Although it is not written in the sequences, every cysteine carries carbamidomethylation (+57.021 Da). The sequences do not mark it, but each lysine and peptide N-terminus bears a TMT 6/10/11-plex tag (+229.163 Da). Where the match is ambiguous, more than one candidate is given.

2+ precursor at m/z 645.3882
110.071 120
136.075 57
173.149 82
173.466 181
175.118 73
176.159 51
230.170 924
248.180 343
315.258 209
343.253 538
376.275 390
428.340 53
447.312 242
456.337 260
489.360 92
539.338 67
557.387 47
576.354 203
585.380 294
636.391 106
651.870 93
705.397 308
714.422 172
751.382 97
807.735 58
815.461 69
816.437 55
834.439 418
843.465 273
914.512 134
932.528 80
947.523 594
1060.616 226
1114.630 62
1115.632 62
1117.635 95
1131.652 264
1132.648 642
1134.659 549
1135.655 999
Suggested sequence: LLEEEAK (85%) / LIEEEAK (15%)
The I/L forms fit the peaks equally well.
PTMs: only the fixed ones | Molecular formula: C52[13C]8H102N10[15N]2O18 | Share of listed intensity explained: 51% | Backbone bonds with an ion: 6 of 6
Peak labels (best match):
ion	m/z
cleaved tag	230.17
a(1)	315.26
b(1)	343.25
y(1)	376.28
a(2)	428.34
y(2)	447.31
b(2)	456.34
a(3)	557.39
y(3)	576.35
b(3)	585.38
y(4)	705.40
b(4)	714.42
y(5)	834.44
b(5)	843.47
y(6)	947.52

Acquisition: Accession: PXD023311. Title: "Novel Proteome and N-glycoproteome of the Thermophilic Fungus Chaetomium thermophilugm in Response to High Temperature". The sample analysed here came from Thermochaetoides thermophila. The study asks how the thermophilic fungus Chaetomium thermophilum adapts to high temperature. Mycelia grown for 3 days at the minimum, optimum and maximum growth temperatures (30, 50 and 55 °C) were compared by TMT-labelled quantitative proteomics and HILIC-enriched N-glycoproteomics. Sample conditions: strain: CGMCC 3.17990; material: mycelium; medium: CCM medium; time: 3 days growth; temperature: 30, 50 and 55 °C mixed in one TMT set; fraction: 3. Proteins were digested with trypsin. Acquisition: HCD on Q Exactive Plus.